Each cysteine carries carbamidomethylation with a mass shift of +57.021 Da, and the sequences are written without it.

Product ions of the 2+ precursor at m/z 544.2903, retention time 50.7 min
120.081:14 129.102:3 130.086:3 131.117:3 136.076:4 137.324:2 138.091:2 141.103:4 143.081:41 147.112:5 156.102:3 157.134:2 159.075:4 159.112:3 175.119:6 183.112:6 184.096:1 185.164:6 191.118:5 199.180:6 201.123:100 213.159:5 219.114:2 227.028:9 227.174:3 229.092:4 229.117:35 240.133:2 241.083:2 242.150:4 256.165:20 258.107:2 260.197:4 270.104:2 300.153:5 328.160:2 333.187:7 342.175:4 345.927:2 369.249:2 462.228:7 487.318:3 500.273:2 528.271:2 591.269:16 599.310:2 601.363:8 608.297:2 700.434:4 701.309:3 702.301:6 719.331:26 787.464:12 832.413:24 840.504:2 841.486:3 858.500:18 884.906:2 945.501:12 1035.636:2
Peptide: [Carbamyl]-VLLQEEGTR, high, 90%
PTMs: carbamylation on the N-terminus
Elemental formula: C45H78N14O17
Calculated mass: 1086.5669 Da
Mass error: -0.8 ppm
Matched intensity: 34%
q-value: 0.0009
Protein match: Desmoplakin (DSP, P15924)
Precursor neutral mass: 1086.566 Da
Fragment ions: y(1) 175.119; y(3) 333.187; y(4) 462.228; y(5) 591.269; y(6) 719.331; y(7) 832.413; y(8) 945.501; b(1) 143.081; b(2) 256.165; b(3) 369.249; y(6)-17 702.301

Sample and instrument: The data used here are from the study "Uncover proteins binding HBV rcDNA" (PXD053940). Sample: Homo sapiens. The sample: strain: HepG2-NTCP-K7; material: cell extract; time: 5 min; extract: streptavidin bead pull-down, urea elution. Digested with trypsin. Spectra were acquired by HCD fragmentation; the instrument was Orbitrap Exploris 480.